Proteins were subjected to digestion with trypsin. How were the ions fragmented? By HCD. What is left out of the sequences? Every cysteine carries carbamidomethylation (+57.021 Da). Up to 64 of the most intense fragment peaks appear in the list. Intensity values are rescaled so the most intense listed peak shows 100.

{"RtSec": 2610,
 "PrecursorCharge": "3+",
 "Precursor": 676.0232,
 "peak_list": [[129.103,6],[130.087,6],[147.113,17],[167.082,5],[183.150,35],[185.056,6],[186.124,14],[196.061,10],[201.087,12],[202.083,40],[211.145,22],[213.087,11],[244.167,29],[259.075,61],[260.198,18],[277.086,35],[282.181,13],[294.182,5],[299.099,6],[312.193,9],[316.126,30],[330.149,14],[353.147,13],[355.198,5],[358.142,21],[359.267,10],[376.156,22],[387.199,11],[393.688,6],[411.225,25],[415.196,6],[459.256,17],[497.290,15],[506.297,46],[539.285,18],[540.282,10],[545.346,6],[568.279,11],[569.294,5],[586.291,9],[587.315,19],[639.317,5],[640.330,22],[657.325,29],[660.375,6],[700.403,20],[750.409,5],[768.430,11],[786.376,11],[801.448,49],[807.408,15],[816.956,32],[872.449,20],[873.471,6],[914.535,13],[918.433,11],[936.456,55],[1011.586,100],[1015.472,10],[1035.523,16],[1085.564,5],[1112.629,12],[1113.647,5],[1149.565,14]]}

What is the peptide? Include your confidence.
EM(+15.99)VPLAEQTPLTLQSQPK, 0.99

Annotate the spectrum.
147.113 -> y1, 244.167 -> y2, 459.256 -> y4, 587.315 -> y5, 700.403 -> y6, 801.448 -> y7, 914.535 -> y8, 1011.586 -> y9, 506.297 -> y9^2+, 1112.629 -> y10, 277.086 -> b2, 376.156 -> b3, 586.291 -> b5, 657.325 -> b6, 786.376 -> b7, 1015.472 -> b9, 129.103 -> y1-H2O, 130.087 -> y1-NH3, 355.198 -> y3-NH3, 497.290 -> y9-H2O^2+, 768.430 -> y14-H2O^2+, 816.956 -> y15-H2O^2+, 213.087 -> b2-CH4SO, 259.075 -> b2-H2O, 358.142 -> b3-H2O, 568.279 -> b5-H2O, 639.317 -> b6-H2O, 183.150 -> internal PL-CO, 201.087 -> internal AE, 211.145 -> internal PL, 282.181 -> internal PLA, 294.182 -> internal TPL-H2O, 312.193 -> internal TPL, 411.225 -> internal PLAE, 539.285 -> internal PLAEQ, 640.330 -> internal PLAEQT